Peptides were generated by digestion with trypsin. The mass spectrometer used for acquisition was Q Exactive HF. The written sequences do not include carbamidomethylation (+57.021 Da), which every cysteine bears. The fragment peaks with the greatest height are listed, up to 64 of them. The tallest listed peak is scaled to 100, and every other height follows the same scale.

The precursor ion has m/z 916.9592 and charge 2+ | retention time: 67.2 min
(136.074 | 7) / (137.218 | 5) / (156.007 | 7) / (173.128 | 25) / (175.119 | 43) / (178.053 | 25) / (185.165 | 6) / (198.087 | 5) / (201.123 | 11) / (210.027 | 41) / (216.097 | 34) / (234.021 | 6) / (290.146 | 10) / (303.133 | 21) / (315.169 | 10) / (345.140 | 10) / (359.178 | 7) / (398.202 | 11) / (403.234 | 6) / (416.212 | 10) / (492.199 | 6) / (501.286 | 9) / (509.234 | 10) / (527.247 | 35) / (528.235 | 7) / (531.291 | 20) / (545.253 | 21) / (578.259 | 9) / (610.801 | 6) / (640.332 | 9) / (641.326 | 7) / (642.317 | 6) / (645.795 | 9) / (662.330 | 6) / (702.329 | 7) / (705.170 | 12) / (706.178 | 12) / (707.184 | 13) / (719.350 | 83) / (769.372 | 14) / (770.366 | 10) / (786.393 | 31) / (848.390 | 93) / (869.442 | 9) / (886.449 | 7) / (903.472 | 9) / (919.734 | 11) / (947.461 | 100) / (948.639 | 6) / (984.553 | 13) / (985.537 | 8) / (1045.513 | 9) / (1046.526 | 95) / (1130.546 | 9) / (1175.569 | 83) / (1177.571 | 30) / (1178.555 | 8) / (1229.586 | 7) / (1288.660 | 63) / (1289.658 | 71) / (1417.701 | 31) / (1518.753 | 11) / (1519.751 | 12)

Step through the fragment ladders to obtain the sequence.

Precursor at m/z 916.9592 and 2+, hence neutral mass 1831.904 Da.

Start at 19.018 (water plus a proton) and follow the y series from the C-terminus:
y1 175.119: +156.101 = R
y2 290.146: +115.027 = D
y3 403.234: +113.088 = L/I
y4 531.291: +128.057 = Q
y5 662.330: +131.039 = M
y6 719.350: +57.020 = G
y7 848.390: +129.040 = E
y8 947.461: +99.071 = V
y9 1046.526: +99.065 = V
y10 1175.569: +129.043 = E
y11 1288.660: +113.091 = L/I
y12 1417.701: +129.041 = E
y13 1518.753: +101.052 = T
What remains between the final y ion and the whole peptide (MH+)? 314.16 = tentatively K + W, order unknown

The b series is read from the N-terminus and starts from a proton (1.007):
b2 201.123: +200.116 = tentatively L/I + S, or T + V, order unknown
b3 315.169: +114.046 = N
b4 416.212: +101.043 = T
b5 545.253: +129.041 = E
b? 886.449: +341.196 = unidentified residues

That gives <200.116>NTELEVVEGMQLDR; these steps do not settle the rest. Mass does not tell L from I, so L stands for either.

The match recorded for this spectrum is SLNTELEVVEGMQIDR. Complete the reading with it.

200.116 = SL (calculated 200.116)
Calculated mass 1831.899 Da; observed 1831.904 Da.

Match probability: 0.99
Annotation:
947.461	y8+
1046.526	y9+
848.390	y7+
719.350	y6+
1175.569	y10+
1289.658	y11+ M+1
1288.660	y11+
175.119	y1+
527.247	b5-H2O+
216.097	internal-NT
1417.701	y12+
173.128	a2+
545.253	b5+
531.291	y4+
769.372	b7-H2O+
1519.751	y13+ M+1
1518.753	y13+
398.202	b4-H2O+
201.123	b2+
770.366	b7-NH3+
315.169	b3+
416.212	b4+
290.146	y2+
345.140	internal-NTE
640.332	b6-H2O+
702.329	y6-NH3+
886.449	b8+
528.235	b5-NH3+
662.330	y5+
403.234	y3+
198.087	internal-NT-H2O